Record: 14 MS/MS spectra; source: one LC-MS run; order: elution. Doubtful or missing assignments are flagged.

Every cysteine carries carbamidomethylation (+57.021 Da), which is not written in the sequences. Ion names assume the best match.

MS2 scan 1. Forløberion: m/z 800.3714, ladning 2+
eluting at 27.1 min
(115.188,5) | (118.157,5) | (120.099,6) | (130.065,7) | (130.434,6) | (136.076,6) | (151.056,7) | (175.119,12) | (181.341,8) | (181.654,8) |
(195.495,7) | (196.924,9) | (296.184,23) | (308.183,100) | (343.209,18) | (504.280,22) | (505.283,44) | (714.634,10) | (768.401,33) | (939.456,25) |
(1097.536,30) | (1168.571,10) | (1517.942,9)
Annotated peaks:
mz,ion
175.119,y_1 +R
343.209,y_3 +PA
768.401,y_7
1097.536,y_11
1168.571,y_12 +A
Sequence: TTNDAGTGNPAEQPAR [probable, 90%]
Chemical formula: C63H102N22O27 | Calculated monoisotopic mass: 1598.7285 Da | Backbone bonds with an ion: 5 of 15 | From protein: Phosphatidate cytidylyltransferase (cdsA, P9WPF7) | Residues: 24-39 | Measured neutral mass: 1598.728 Da | Residues the ladder does not order: T1-D4, G6-N9, P10-Q13, P14-A15

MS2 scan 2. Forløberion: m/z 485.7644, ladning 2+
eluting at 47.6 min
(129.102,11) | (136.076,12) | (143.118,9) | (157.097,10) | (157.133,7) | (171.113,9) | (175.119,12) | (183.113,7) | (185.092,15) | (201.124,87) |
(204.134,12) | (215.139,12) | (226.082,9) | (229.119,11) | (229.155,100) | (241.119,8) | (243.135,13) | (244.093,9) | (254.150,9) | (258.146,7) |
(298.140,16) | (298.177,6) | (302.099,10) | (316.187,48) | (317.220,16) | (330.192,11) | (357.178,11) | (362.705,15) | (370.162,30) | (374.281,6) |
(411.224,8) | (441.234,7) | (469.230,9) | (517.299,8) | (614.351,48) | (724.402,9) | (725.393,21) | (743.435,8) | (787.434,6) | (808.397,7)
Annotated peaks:
mz,ion
204.134,y_2 +GK
317.220,y_3 +L
517.299,y_5 +AE
614.351,y_6 +P
229.119,b_2 +DI
357.178,b_3 +Q
129.102,y_1-H2O
724.402,y_7-H2O
362.705,y_7-H2O 2+
201.124,a_2
298.140,PAE internal
411.224,PAEL internal
Sequence: DIQPAELGK [confident, 99%]
Chemical formula: C42H71N11O15 | Calculated monoisotopic mass: 969.5131 Da | Backbone bonds with an ion: 5 of 8 | From protein: Possible conserved membrane or secreted protein (Rv2969c, O33272) | Residues: 160-168 | Measured neutral mass: 969.514 Da | Residues the ladder does not order: D1-I2, A5-E6, G8-K9

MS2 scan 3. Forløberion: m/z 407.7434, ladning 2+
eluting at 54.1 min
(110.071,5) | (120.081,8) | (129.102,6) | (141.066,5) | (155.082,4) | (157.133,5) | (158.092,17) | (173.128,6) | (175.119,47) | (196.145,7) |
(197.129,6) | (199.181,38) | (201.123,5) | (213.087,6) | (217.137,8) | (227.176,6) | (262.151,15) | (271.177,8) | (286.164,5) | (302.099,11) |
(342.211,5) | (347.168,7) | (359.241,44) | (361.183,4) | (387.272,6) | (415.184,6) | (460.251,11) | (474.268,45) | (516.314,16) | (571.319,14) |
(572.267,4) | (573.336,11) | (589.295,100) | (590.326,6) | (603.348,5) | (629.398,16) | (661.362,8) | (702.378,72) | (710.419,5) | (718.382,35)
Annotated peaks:
mz,ion
175.119,y_1 +R
387.272,y_3 +IV
516.314,y_4 +E
629.398,y_5 +I
342.211,y_6-NH3 2+
158.092,a_2
271.177,a_3
Sequence: NAIEIVR [probable, 95%]
Chemical formula: C35H63N11O11 | Calculated monoisotopic mass: 813.4709 Da | Backbone bonds with an ion: 4 of 6 | From protein: Chaperone protein ClpB (clpB, P9WPD1) | Residues: 468-474 | Measured neutral mass: 813.472 Da | Residues the ladder does not order: N1-A2, I5-V6

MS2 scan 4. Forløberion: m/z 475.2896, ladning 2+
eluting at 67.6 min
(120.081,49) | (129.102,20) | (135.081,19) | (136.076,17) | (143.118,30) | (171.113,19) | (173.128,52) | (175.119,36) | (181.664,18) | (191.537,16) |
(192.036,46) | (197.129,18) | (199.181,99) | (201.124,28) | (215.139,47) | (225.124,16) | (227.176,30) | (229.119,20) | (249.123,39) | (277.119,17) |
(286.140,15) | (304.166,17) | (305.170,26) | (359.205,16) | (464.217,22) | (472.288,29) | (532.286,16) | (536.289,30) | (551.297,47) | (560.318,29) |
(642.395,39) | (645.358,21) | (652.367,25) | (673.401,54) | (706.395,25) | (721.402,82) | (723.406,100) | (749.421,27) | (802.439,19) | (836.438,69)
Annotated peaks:
mz,ion
652.367,y_6
723.406,y_7 +A
227.176,b_2 +LL
129.102,y_1-H2O
199.181,a_2
136.076,immonium Y
Sequence: LLAASAYIK [probable, 90%]
Chemical formula: C45H76N10O12 | Calculated monoisotopic mass: 948.5644 Da | Backbone bonds with an ion: 2 of 8 | From protein: 5'-3' exonuclease (Rv2090, P9WNU3) | Residues: 252-260 | Measured neutral mass: 948.565 Da | Residues the ladder does not order: A4-K9

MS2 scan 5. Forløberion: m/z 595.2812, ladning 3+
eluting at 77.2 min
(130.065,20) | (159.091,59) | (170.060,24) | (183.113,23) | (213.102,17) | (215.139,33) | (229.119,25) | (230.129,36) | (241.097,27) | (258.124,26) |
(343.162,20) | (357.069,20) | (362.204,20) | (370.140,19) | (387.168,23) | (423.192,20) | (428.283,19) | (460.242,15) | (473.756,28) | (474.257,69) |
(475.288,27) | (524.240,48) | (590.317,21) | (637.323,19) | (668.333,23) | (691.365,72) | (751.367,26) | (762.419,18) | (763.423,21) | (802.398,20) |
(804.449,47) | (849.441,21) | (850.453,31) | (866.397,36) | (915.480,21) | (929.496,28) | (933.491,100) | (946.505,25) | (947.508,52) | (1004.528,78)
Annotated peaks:
mz,ion
668.333,y_5
229.119,b_2 +ID
343.162,b_3 +N
Sequence: IDNTILDTDDPCHVR [possible, 60%]
Measured neutral mass: 1782.822 Da
Probably co-isolated: WAEITDLSGAK [z=2] - b_2 258.124, y_4 362.204, b_3 387.168, y_5 475.288, y_6 590.317, y_7 691.365, y_8 804.449, y_9 933.491, y_10 1004.528

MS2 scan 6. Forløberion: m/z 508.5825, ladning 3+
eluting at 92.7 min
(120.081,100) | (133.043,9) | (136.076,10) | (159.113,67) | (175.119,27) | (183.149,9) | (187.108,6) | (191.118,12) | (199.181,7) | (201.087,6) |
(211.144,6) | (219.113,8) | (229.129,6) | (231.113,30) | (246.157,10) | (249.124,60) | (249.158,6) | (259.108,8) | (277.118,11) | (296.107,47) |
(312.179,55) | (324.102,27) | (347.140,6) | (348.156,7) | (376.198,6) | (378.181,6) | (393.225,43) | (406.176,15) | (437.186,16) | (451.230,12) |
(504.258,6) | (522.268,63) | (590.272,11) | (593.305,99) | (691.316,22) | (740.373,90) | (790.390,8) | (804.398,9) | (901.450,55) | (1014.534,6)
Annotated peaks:
mz,ion
175.119,y_1 +R
312.179,y_2 +H
590.272,y_4 +YD
691.316,y_5 +T
804.398,y_6 +L
901.450,y_7 +P
451.230,y_7 2+
1014.534,y_8 +L
187.108,b_2 +SV
347.140,b_3 +C
159.113,a_2
437.186,CYL internal
133.043,immonium C(cam)
136.076,immonium Y
Sequence: SVCYLPLTYDHR [confident, 99%]
Chemical formula: C68H102N18O20S | Calculated monoisotopic mass: 1522.7238 Da | Backbone bonds with an ion: 9 of 11 | From protein: Dihydrolipoyllysine-residue acetyltransferase component of pyruvate dehydrogenase complex (dlaT, P9WIS7) | Residues: 513-524 | Measured neutral mass: 1522.726 Da | Residues the ladder does not order: S1-V2, Y9-D10
Probably co-isolated: EFFAEFAR [z=2] - y_2 246.157, b_2 277.118, y_3 393.225, y_4 522.268, y_5 593.305, y_6 740.373

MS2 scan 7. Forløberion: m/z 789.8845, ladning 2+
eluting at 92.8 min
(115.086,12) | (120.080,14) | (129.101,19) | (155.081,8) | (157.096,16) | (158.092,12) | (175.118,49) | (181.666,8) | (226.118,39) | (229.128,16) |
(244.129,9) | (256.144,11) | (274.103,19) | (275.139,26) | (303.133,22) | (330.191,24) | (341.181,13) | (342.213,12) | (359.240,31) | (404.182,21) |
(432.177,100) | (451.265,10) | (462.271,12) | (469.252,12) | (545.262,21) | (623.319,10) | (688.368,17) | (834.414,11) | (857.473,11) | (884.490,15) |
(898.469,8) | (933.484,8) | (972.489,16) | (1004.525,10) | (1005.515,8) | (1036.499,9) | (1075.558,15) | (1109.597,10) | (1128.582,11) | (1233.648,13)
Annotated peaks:
mz,ion
175.118,y_1 +R
834.414,y_7
933.484,y_8 +V
1004.525,y_9 +A
1075.558,y_10 +A
274.103,b_3 +SGE
158.092,y_1-NH3
Sequence: SGEMVAAVMQEGLTR [probable, 90%]
Chemical formula: C64H111N19O23S2 | Calculated monoisotopic mass: 1577.7542 Da | Backbone bonds with an ion: 6 of 14 | From protein: Probable acyl-CoA thioesterase II TesB2 (TEII) (tesB2, I6X4S7) | Residues: 257-271 | Measured neutral mass: 1577.754 Da | Residues the ladder does not order: S1-E3, M4-V5, M9-T14

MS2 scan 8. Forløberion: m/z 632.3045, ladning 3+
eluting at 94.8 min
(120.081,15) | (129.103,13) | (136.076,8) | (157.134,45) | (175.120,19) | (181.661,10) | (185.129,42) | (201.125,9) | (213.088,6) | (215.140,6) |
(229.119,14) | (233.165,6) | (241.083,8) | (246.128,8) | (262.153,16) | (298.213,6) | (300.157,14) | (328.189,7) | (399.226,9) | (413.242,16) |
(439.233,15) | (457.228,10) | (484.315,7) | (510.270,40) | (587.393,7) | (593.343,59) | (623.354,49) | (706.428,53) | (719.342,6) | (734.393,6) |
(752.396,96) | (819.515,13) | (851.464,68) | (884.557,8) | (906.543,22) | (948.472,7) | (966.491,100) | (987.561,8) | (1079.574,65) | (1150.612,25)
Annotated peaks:
mz,ion
175.120,y_1 +R
593.343,y_5
706.428,y_6 +L
819.515,y_7 +I
906.543,y_8 +S
241.083,b_2-H2O
136.076,immonium Y
Sequence: EEVDNNCQSILGYVVR [probable, 90%]
Chemical formula: C79H127N23O29S | Calculated monoisotopic mass: 1893.8891 Da | Backbone bonds with an ion: 5 of 15 | From protein: Malate synthase G (glcB, P9WK17) | Residues: 596-611 | Measured neutral mass: 1893.892 Da | Residues the ladder does not order: E1-Q8, G12-V15
Probably co-isolated: LALDVEIATYR [z=2] - b_2 185.129, b_3 298.213, b_4 413.242, y_3 439.233, y_4 510.270, y_5 623.354, y_6 752.396, y_7 851.464, y_8 966.491, y_9 1079.574, y_10 1150.612

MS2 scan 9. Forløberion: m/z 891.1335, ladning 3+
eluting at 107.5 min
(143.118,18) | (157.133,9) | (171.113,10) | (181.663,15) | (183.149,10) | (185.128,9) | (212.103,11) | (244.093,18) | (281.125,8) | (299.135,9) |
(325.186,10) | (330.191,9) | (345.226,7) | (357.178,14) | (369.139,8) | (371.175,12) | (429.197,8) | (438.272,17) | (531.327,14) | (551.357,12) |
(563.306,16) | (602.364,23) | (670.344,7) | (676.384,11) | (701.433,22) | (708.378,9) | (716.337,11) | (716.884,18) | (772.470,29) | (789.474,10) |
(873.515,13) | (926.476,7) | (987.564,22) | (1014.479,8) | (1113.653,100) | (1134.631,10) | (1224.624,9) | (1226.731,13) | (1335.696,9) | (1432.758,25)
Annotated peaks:
mz,ion
345.226,y_3 +VAR
531.327,y_5 +SV
602.364,y_6 +A
701.433,y_7 +V
772.470,y_8 +A
873.515,y_9 +T
987.564,y_10 +N
1134.631,y_11 +F
1335.696,y_14 +GGS
1432.758,y_15 +P
716.884,y_15 2+
185.128,b_2 +AL
716.337,b_7
926.476,b_9 +PI
157.133,a_2
212.103,PGG internal
299.135,PGGS internal
371.175,CPI internal
Sequence: ALGQSVCPILAEPGGSFNTAVASVVAR [confident, 99%]
Chemical formula: C116H191N33O37S | Calculated monoisotopic mass: 2670.3799 Da | Backbone bonds with an ion: 13 of 26 | From protein: DUF732 domain-containing protein (Rv3354, O50383) | Residues: 58-84 | Measured neutral mass: 2670.379 Da | Residues the ladder does not order: A1-L2, G3-C7, P8-I9, L10-E12, G14-S16, S23-V24, V25-R27
Probably co-isolated: GLEEQLPGGILLSTVEK [z=2] - b_2 171.113, b_4 429.197, y_5 563.306, b_6 670.344, y_7 789.474, y_11 1113.653

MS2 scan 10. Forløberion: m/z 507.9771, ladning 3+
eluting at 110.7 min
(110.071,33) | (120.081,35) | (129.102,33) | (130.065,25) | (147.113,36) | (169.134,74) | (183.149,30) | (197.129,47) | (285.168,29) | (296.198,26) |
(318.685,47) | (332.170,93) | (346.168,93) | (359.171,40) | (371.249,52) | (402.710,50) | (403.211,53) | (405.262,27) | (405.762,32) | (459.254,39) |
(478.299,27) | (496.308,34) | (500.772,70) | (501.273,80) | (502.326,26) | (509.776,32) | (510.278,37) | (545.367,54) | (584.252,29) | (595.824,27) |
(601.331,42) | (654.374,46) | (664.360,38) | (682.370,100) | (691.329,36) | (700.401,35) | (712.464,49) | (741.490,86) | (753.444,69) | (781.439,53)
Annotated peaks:
mz,ion
147.113,y_1 +K
545.367,y_5
741.490,y_7 +PV
371.249,y_7 2+
682.370,b_5
781.439,b_6 +V
129.102,y_1-H2O
664.360,b_5-H2O
654.374,a_5
753.444,a_6
296.198,VPV internal
Sequence: ELRPWVPVVSLVK [probable, 90%]
Chemical formula: C73H120N18O17 | Calculated monoisotopic mass: 1520.9079 Da | Backbone bonds with an ion: 4 of 12 | From protein: Glycerol-3-phosphate dehydrogenase [NAD(P)+] 1 (gpsA1, P9WN75) | Residues: 100-112 | Measured neutral mass: 1520.909 Da | Residues the ladder does not order: E1-W5, P7-V8, V9-V12

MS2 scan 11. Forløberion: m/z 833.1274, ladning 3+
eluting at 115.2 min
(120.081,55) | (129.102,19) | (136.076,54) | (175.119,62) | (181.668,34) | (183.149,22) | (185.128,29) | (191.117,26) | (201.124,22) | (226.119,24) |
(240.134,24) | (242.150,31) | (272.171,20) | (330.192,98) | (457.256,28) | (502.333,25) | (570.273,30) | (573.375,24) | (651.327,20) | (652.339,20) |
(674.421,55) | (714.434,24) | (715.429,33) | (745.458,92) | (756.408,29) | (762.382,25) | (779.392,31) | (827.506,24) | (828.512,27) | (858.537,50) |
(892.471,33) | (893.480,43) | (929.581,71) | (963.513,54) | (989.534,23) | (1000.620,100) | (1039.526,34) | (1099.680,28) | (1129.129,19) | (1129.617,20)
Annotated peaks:
mz,ion
175.119,y_1 +R
502.333,y_4 +LTL
573.375,y_5 +A
674.421,y_6 +T
745.458,y_7 +A
858.537,y_8 +L
929.581,y_9 +A
1000.620,y_10 +A
1099.680,y_11 +V
242.150,b_3 +AGL
989.534,b_22-H2O 2+
Sequence: AGLPTSAEDKGAQATVAALATALTLR [probable, 90%]
Chemical formula: C107H185N31O37 | Calculated monoisotopic mass: 2496.3548 Da | Backbone bonds with an ion: 10 of 25 | From protein: 6,7-dimethyl-8-ribityllumazine synthase (ribH, P9WHE9) | Residues: 129-154 | Measured neutral mass: 2496.360 Da | Residues the ladder does not order: A1-L3, P4-T15, L23-L25

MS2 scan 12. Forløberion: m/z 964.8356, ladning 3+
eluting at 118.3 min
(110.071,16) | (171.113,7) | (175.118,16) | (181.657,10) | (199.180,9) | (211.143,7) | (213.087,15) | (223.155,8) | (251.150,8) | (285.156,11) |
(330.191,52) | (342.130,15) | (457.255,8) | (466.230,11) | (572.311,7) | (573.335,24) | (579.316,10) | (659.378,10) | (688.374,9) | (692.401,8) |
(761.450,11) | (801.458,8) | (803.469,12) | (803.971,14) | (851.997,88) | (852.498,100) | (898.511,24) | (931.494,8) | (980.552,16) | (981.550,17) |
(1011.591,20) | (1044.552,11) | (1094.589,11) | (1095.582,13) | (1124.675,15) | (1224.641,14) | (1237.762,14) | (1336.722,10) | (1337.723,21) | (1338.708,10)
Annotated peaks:
mz,ion
175.118,y_1 +R
573.335,y_5
1044.552,y_9
171.113,b_2 +LG
285.156,b_3 +N
980.552,y_9-CH4SO
1094.589,y_10-CH4SO
1336.722,y_12-CH4SO
110.071,immonium H
981.550,y_9-CH4SO 13C
Sequence: LGNPDEYGALVLHIIENPM(+15.99)LNGEVIR [possible, 60%]
Measured neutral mass: 2891.485 Da
Probably co-isolated: ILPPDGVLLLHTITGLTR [z=2] - b_7 692.401, y_7 761.450, y_8 898.511, y_9 1011.591, y_10 1124.675, y_11 1237.762

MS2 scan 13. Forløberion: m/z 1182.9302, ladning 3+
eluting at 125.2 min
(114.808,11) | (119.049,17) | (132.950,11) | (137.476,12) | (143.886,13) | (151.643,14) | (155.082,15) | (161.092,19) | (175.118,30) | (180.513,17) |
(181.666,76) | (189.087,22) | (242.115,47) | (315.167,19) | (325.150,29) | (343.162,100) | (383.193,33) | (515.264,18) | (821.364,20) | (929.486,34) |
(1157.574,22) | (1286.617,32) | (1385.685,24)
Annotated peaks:
mz,ion
175.118,y_1 +R
1157.574,y_10
1286.617,y_11 +E
1385.685,y_12 +V
189.087,b_2 +TS
242.115,b_3-H2O
343.162,b_4-H2O
161.092,a_2
155.082,PG internal
383.193,PGLD internal
Sequence: TSATIPGLDTAPTNHQGLLSWVEEVAELTQPDR [possible, 60%]
Measured neutral mass: 3545.769 Da

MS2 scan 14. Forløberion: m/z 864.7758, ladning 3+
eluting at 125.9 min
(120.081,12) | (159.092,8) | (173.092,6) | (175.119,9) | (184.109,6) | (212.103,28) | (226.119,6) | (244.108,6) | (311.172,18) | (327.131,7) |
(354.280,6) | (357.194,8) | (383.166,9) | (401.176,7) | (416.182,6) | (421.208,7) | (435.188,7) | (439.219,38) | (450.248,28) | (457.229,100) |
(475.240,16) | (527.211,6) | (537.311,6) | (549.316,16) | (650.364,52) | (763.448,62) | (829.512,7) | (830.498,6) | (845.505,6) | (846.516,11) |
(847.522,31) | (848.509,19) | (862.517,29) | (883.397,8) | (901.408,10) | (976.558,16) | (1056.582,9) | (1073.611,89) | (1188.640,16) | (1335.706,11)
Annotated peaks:
mz,ion
175.119,y_1 +R
450.248,y_4 +GFA
549.316,y_5 +V
650.364,y_6 +T
763.448,y_7 +L
862.517,y_8 +V
976.558,y_9 +N
1073.611,y_10 +P
537.311,y_10 2+
1188.640,y_11 +D
1335.706,y_12 +F
416.182,b_5
901.408,b_9
1056.582,y_10-NH3
212.103,b_3-H2O
327.131,b_4-H2O
527.211,b_6-H2O
883.397,b_9-H2O
173.092,AT internal
244.108,GW internal
311.172,PNV internal
357.194,LGW internal
435.188,TAFD internal
120.081,immonium F
159.092,immonium W
Sequence: GATDAELGWIATAFDPNVLTVGFAR [confident, 99%]
Chemical formula: C118H178N30O36 | Calculated monoisotopic mass: 2591.3020 Da | Backbone bonds with an ion: 12 of 24 | From protein: Glycogen phosphorylase (glgP, P9WMW1) | Residues: 492-516 | Measured neutral mass: 2591.306 Da | Residues the ladder does not order: G1-A5, E6-W9, I10-A13, G22-A24

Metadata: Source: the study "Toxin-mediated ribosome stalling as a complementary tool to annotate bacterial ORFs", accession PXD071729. Organism: Mycobacterium tuberculosis H37Rv. The protease here was trypsin. Spectra from Orbitrap Eclipse.